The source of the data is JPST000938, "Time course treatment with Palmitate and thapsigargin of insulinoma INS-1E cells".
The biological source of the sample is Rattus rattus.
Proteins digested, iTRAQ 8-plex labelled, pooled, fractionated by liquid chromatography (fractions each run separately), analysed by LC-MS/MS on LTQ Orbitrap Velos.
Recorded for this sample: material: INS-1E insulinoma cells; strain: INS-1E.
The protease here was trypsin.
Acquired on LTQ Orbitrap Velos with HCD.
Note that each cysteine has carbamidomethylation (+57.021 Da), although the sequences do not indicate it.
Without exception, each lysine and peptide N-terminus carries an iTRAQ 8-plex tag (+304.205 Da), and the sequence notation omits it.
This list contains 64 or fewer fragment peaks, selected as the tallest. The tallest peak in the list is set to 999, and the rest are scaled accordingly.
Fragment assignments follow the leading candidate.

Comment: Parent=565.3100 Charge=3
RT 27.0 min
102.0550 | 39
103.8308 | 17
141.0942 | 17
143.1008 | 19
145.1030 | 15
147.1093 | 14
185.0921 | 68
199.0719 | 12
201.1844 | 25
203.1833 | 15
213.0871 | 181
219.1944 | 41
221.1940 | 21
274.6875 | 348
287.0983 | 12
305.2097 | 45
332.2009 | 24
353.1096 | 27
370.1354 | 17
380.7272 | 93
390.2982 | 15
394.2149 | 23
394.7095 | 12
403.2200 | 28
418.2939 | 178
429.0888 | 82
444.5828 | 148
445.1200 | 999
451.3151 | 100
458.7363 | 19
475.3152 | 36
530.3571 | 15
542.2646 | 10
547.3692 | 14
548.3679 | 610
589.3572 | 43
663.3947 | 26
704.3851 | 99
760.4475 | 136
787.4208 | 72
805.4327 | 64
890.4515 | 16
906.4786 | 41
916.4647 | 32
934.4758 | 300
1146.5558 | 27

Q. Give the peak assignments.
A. {"Imm-E": 102.0550, "internal PD-CO": 185.0921, "internal PD": 213.0871, "y2++": 274.6875, "internal GND": 287.0983, "whole tag": 305.2097, "y3++": 332.2009, "y4++": 380.7272, "a1+": 390.2982, "b1+": 418.2939, "y1+": 451.3151, "b2+": 475.3152, "y2-H2O+": 530.3571, "y2+": 548.3679, "b3+": 589.3572, "y3+": 663.3947, "b4+": 704.3851, "y4+": 760.4475, "b5-H2O+": 787.4208, "b5+": 805.4327, "a6+": 906.4786, "b6-H2O+": 916.4647, "b6+": 934.4758, "b8+": 1146.5558}

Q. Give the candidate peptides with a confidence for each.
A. IGNDTEPDPK
Certainty: near certain
Alternative assignments: none

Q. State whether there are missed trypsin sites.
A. Count: 0.

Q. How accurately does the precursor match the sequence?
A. A theoretical m/z of 565.3121 puts the error at -3.7 ppm.

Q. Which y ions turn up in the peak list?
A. y1, y2, y3 and y4.

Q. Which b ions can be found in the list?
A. b1, b2, b3, b4, b5, b6 and b8.